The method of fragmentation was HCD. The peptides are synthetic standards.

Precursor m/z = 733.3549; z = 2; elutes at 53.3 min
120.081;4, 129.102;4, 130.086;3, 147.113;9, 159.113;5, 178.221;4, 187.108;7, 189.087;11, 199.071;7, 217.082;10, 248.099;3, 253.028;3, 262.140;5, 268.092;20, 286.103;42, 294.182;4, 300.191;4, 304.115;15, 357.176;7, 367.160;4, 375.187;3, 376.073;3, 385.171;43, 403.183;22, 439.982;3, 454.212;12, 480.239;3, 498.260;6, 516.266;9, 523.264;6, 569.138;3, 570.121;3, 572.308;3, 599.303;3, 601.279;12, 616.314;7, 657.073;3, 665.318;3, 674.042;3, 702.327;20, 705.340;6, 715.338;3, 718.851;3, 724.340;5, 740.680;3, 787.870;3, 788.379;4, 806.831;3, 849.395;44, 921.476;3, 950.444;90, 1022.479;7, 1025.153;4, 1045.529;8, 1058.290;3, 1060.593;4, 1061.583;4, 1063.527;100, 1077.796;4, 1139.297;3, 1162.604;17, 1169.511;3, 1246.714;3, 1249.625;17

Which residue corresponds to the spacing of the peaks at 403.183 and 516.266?
Observed difference: 113.083. Matching residue: leucine or isoleucine (L/I). Residue mass: 113.084.

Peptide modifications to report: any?
Yes. Reportable: carbamidomethylation on C10.

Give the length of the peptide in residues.
A total of 12 residues.

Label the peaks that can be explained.
immonium F 120.081
y1-18 129.102
y1-17 130.086
y1 147.113
int. SV-28 159.113
int. SV 187.108
a2 189.087
b2-18 199.071
b2 217.082
b3-18 286.103
y2 294.182
int. SVL 300.191
b3 304.115
a4 375.187
b4-18 385.171
b4 403.183
y3 454.212
b5-18 498.260
b5 516.266
y8-18^2 523.264
b6-18 599.303
y4 601.279
y10-18^2 616.314
y5 702.327
y6 849.395
y7 950.444
y8 1063.527
y9 1162.604
y10 1249.625

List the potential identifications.
DTSVLTFTFC[Carbamidomethyl]FK
Confidence: 0.99

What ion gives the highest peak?
m/z 1063.527 is labelled y8, which refers to the last 8 residues (LTFTFCFK), charge 1+.

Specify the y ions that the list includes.
y1, y2, y3, y4, y5, y6, y7, y8, y9 and y10.

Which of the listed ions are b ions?
b2, b3, b4 and b5.